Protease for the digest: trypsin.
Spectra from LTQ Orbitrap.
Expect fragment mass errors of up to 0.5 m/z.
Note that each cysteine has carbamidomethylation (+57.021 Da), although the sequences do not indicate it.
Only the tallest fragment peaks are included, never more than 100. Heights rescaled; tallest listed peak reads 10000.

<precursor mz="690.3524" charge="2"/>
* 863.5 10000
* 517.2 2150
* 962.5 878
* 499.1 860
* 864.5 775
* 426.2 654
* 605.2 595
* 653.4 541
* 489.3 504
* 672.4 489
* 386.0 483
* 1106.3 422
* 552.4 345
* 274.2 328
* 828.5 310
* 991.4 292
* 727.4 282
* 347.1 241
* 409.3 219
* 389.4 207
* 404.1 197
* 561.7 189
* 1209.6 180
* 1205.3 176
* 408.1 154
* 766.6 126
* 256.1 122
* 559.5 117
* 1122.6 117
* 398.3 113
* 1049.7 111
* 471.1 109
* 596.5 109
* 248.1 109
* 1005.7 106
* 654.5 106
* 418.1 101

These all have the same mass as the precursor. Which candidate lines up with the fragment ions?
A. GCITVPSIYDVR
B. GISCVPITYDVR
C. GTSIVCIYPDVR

Chosen: B (GISCVPITYDVR).

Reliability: 99%
Annotated peaks: y7 863.5 | b5 517.2 | y8 962.5 | b5-H2O 499.1 | y7 isotope 864.5 | y10²⁺ 605.2 | y5 653.4 | a5 489.3 | b10 1106.3 | y4 552.4 | y2 274.2 | b8 828.5 | b9 991.4 | b7 727.4 | y3 389.4 | y5 isotope 654.5